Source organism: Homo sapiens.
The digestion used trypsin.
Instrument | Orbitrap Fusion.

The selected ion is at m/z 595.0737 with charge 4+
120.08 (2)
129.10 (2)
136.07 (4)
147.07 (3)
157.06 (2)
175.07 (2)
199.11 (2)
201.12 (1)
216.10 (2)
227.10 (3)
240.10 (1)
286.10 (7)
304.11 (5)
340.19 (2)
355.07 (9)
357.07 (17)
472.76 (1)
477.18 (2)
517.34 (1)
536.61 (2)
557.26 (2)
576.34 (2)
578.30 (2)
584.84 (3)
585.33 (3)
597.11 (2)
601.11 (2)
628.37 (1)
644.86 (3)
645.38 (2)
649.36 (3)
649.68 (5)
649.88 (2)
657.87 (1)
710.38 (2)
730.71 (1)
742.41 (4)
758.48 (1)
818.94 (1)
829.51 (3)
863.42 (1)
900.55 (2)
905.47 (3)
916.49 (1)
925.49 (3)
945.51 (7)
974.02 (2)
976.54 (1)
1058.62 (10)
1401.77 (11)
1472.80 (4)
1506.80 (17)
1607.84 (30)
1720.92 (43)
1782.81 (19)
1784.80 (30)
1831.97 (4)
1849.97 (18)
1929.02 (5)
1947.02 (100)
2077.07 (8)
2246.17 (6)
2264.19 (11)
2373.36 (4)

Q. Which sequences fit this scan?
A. ISQKGLDYASQQGTAALQKELK
Confidence: 99%

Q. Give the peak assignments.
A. [(129.10, "y1-H2O+"), (136.07, "imm(Y)"), (201.12, "b2+"), (517.34, "y4+"), (584.84, "y11-H2O++"), (585.33, "y11-NH3++"), (628.37, "y5-NH3+"), (649.36, "y12-NH3++"), (657.87, "y12++"), (742.41, "b7+"), (758.48, "y6+"), (829.51, "y7+"), (900.55, "y8+"), (905.47, "b8+"), (1058.62, "y10+"), (1401.77, "y13+"), (1472.80, "y14+"), (2246.17, "y21-H2O+"), (2264.19, "y21+")]

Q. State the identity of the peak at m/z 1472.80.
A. m/z 1472.80 corresponds to y14+, i.e. the last 14 residues (ASQQGTAALQKELK), charge 1+.

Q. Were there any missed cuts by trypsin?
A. Uncut after K4 and K19; total 2.

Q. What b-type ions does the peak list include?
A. b2, b7 and b8.

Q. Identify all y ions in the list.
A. y4, y6, y7, y8, y10, y12, y13, y14 and y21.